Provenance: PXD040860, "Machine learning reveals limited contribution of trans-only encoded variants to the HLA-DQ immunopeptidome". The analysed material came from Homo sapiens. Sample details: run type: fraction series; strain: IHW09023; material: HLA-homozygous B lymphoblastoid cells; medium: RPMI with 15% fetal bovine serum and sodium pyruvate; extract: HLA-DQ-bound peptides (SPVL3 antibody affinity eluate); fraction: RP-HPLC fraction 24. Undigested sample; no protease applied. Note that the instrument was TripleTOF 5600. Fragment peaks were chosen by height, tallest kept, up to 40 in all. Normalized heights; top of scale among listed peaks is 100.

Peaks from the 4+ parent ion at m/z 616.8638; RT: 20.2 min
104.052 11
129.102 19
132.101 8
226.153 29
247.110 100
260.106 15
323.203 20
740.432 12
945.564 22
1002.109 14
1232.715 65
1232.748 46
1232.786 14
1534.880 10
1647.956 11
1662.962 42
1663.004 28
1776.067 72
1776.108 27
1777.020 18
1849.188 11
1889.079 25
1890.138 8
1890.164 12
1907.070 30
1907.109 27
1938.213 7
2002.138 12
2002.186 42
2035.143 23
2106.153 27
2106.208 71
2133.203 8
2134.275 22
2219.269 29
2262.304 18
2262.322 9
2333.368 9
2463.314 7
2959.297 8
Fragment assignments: 226.153 is b2, 323.203 is b3, 1662.962 is b15, 1776.067 is b16, 1907.070 is b17, 2035.143 is b18, 2106.153 is b19, 2219.269 is b20, 740.432 is b20³⁺, 1889.079 is b17-H2O, 945.564 is b17-NH3²⁺, 104.052 is imm M
Potential peptides:
  KPPKPVSKMRMATPLLMQALPM-(amid) 85%
  another sequence or form 15%
Modified residues: amidation on the C-terminus
Cleavages seen: 8 of 21
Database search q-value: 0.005
Source protein: HLA class II histocompatibility antigen gamma chain (CD74, P04233)
Species: Homo sapiens
Precursor neutral mass: 2463.426 Da